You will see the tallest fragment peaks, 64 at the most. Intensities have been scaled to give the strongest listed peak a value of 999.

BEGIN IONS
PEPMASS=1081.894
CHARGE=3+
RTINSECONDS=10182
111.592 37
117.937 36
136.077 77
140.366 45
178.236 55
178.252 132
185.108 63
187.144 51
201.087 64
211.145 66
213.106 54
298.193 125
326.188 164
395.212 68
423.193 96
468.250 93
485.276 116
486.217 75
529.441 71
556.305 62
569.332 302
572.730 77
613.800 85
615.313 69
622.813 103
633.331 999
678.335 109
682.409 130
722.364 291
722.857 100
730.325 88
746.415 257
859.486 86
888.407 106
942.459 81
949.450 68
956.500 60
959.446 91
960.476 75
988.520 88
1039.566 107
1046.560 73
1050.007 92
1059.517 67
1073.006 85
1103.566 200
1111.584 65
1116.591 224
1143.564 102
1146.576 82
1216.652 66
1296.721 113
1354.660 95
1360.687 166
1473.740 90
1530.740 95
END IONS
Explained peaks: 423.19 is y3 +M[+15.9949]EK; 633.33 is y5 +PL; 746.42 is y6 +L; 859.49 is y7 +I; 988.52 is y8 +E; 1103.57 is y9 +D; 1216.65 is y10 +L; 1360.69 is y12 +GS; 485.28 is b5; 556.31 is b6 +A; 1143.56 is b12; 569.33 is y5-CH4SO; 615.31 is y5-H2O; 682.41 is y6-CH4SO; 1039.57 is y9-CH4SO; 468.25 is b5-NH3; 1354.66 is b14-H2O; 187.14 is a2
Candidates, best first:
#1 TLGNVATGNDSLTQAVIDLGSLDEILPLM[+15.9949]EK, very likely
Modifications: oxidation on M29 | Calculated mass: 3242.6592 Da | Intensity explained: 47% | Backbone bonds with an ion: 11 of 30 | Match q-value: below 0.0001 | Source protein: Importin subunit alpha-2 (ima-2, P91276) | Protein positions: 325-355 | Species: Caenorhabditis elegans | Neutral mass: 3242.660 Da | Residues whose order the peaks leave open: T1-V5, T7-L12, T13-L19, G20-S21, P27-L28, M29-K31

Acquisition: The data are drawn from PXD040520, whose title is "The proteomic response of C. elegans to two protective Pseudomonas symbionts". This sample is of Caenorhabditis elegans origin. The digest was prepared with trypsin. Spectra were acquired by HCD fragmentation; the instrument was Orbitrap Fusion Lumos.